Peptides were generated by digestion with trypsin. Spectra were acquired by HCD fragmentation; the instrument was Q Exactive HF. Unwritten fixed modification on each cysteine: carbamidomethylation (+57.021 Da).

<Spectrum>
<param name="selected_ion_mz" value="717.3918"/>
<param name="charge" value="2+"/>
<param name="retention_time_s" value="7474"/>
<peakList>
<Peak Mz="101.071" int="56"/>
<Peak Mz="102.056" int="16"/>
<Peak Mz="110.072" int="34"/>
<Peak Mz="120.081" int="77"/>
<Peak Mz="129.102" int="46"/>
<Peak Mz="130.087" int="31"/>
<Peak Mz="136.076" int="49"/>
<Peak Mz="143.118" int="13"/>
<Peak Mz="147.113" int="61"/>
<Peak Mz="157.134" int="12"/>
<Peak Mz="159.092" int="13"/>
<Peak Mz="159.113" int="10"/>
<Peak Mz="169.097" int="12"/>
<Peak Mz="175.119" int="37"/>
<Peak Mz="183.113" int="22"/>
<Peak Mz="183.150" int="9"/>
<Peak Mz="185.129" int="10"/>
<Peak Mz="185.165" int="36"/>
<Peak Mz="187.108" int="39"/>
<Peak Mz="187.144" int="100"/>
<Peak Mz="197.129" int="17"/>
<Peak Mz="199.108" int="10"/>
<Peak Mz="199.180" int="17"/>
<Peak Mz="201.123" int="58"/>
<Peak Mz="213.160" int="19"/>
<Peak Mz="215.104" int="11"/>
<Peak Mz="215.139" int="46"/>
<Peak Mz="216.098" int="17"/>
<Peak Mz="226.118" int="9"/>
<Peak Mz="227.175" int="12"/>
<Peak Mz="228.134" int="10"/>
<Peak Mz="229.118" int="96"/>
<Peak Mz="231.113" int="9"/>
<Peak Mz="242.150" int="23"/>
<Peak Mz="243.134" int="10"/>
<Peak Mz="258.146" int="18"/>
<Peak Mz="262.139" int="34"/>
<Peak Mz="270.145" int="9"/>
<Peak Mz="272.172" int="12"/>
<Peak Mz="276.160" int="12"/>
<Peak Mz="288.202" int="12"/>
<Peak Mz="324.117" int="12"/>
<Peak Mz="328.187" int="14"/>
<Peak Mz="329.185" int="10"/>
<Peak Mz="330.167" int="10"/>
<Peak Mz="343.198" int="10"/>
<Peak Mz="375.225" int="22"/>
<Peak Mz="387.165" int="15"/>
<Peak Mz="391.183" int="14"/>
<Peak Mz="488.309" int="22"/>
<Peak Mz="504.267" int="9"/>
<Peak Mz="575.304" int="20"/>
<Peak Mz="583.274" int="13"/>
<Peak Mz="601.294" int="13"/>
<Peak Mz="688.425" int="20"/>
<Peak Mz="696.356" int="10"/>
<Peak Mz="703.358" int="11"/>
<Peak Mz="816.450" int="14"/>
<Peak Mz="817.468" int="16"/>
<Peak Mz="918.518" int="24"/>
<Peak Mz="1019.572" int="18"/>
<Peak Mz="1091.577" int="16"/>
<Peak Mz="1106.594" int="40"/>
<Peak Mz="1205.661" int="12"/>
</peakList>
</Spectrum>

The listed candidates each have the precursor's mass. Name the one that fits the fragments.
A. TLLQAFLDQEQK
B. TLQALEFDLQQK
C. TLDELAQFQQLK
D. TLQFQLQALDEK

TLQFQLQALDEK, choice D.

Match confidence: 90%
Interpreted peaks: 101.07 = imm Q, 102.06 = imm E, 120.08 = imm F, 129.10 = y1-H2O, 130.09 = y1-NH3, 147.11 = y1, 187.14 = a2, 197.13 = b2-H2O, 215.14 = b2, 258.15 = y2-H2O, 343.20 = b3, 391.18 = y3, 504.27 = y4, 575.30 = y5, 601.29 = b5-NH3, 703.36 = y6, 816.45 = y7, 1091.58 = y9